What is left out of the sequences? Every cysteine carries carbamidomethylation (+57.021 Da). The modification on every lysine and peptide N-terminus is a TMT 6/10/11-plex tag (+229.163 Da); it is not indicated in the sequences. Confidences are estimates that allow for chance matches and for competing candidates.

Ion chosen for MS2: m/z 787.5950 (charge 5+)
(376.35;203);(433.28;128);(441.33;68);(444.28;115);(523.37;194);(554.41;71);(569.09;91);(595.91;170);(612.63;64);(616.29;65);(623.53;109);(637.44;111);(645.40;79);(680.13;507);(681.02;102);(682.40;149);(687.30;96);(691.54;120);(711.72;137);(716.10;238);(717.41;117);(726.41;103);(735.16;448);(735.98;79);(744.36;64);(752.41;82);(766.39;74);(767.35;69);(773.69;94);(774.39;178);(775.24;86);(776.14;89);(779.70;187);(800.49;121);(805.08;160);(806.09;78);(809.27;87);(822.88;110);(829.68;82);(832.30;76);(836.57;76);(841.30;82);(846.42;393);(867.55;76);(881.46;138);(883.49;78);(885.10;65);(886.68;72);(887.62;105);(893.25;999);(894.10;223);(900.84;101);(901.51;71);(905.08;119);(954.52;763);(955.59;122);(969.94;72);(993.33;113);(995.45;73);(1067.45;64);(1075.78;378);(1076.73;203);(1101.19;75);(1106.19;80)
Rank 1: SAGTVELDDQIQANLPDEQVLSEEEIDENFK
Match confidence: 0.90
PTMs: only the fixed ones
Molecular formula: C163[13C]8H271N39[15N]2O64
Monoisotopic mass: 3932.9421 Da
Error: -0.9 ppm
Bonds covered: 13 of 30
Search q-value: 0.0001
From protein: Calpain-1 catalytic subunit (CAPN1, P07384)
Neutral mass: 3932.939 Da
Fragment annotation:
893.25,b15^2+
680.13,b11^2+
735.16,y10^2+
1075.78,y16^2+
376.35,y1
523.37,y2
774.39,b6
881.46,y5
691.54,y9^2+
905.08,y13^2+
637.44,y3
887.62,b7
775.24,b6 isotope
645.40,b5
766.39,y4
441.33,y5^2+

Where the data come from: The sample was sourced from Homo sapiens. Sample details: fraction: 5. Digested with trypsin. Note that the data were acquired on Orbitrap Fusion Lumos with CID fragmentation. Fragment tolerance: 0.5 m/z.